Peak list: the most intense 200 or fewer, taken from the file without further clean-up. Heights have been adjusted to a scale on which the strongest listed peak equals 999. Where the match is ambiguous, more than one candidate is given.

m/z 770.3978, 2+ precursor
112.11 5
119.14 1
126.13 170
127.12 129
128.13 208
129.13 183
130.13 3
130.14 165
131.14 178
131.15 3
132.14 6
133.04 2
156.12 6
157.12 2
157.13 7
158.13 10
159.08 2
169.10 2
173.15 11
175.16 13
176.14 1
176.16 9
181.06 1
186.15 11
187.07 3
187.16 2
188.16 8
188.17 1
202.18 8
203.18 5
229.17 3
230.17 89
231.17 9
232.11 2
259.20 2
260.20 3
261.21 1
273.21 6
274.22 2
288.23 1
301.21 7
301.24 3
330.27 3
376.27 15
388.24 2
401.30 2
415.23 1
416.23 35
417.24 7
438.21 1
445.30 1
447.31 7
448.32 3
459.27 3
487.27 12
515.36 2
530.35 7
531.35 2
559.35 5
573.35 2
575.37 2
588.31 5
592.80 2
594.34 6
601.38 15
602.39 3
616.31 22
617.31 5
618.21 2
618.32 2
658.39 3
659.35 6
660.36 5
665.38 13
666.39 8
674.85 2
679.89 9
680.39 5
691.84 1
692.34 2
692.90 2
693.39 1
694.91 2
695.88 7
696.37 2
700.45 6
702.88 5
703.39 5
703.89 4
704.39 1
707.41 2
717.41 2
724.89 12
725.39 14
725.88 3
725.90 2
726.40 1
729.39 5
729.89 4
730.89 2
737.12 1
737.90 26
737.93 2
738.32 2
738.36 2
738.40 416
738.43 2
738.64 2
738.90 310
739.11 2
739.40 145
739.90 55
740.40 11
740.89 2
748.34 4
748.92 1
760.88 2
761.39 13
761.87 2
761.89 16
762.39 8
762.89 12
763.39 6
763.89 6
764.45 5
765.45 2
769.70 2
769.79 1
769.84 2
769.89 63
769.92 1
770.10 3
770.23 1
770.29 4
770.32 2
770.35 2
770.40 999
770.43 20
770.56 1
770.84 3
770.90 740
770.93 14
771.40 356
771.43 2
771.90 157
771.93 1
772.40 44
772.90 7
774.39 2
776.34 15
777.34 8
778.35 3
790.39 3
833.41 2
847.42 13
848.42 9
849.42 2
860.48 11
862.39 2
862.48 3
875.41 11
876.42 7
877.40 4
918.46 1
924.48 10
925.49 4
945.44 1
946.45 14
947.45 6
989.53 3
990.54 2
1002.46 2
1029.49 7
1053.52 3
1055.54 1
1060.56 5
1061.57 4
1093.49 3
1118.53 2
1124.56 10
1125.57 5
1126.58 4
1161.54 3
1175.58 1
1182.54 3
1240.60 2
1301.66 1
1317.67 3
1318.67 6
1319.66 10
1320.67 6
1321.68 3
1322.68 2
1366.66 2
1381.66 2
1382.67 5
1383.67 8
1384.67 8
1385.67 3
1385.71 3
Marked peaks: 376.27 y1, 447.31 y2, 594.34 y3, 665.38 y4, 764.45 y5, 924.48 y6, 1053.52 y7, 1124.56 y8, 301.21 b1, 416.23 b2, 487.27 b3, 616.31 b4, 776.34 b5, 875.41 b6, 946.45 b7, 1093.49 b8, 530.35 y3-CH4SO, 601.38 y4-CH4SO, 700.45 y5-CH4SO, 860.48 y6-CH4SO, 989.53 y7-CH4SO, 1060.56 y8-CH4SO, 1175.58 y9-CH4SO, 273.21 a1, 388.24 a2, 459.27 a3, 588.31 a4, 748.34 a5, 847.42 a6, 738.40 parent-CH4SO²⁺, 761.39 parent-H2O²⁺, 770.40 parent²⁺, 133.04 imm. C(cam), 230.17 cleaved tag, 126.13 reporter ion, 127.12 reporter ion, 128.13 reporter ion, 129.13 reporter ion, 130.13 reporter ion, 130.14 reporter ion, 131.14 reporter ion, 131.15 reporter ion, 132.14 reporter ion 13C, 231.17 cleaved tag 13C, 417.24 b2 13C, 448.32 y2 13C, 531.35 y3-CH4SO 13C, 602.39 y4-CH4SO 13C, 617.31 b4 13C, 618.32 b4 13C2, 666.39 y4 13C, 738.90 parent-CH4SO²⁺ 13C, 739.40 parent-CH4SO²⁺ 13C2, 739.90 parent-CH4SO²⁺ 13C3, 761.89 parent-H2O²⁺ 13C, 762.39 parent-H2O²⁺ 13C2, 762.89 parent-H2O²⁺ 13C3, 765.45 y5 13C, 777.34 b5 13C, 778.35 b5 13C2, 848.42 a6 13C, 849.42 a6 13C2, 876.42 b6 13C, 925.49 y6 13C, 947.45 b7 13C, 990.54 y7-CH4SO 13C, 1061.57 y8-CH4SO 13C, 1125.57 y8 13C, 1126.58 y8 13C2
Matches:
- [TMT6plex]-ADAEC[Carbamidomethyl]VAM[Oxidation]AK[TMT6plex], probability 99%
Chemical formula: C58[13C]8H112N14[15N]2O21S2 | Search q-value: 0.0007 | Order not shown by the fragments: none

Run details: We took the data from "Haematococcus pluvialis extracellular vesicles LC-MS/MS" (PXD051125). The sample: organism: Haematococcus pluvialis; material: extracellular vesicles from culture medium; treatment: high light (350 µmol/m2/s) and sodium acetate (45 mM) stress; extract: exosome protein extraction kit, tryptic peptides; method: TMT labelling, HPLC fractionation, LC-MS/MS. Proteins were digested with trypsin.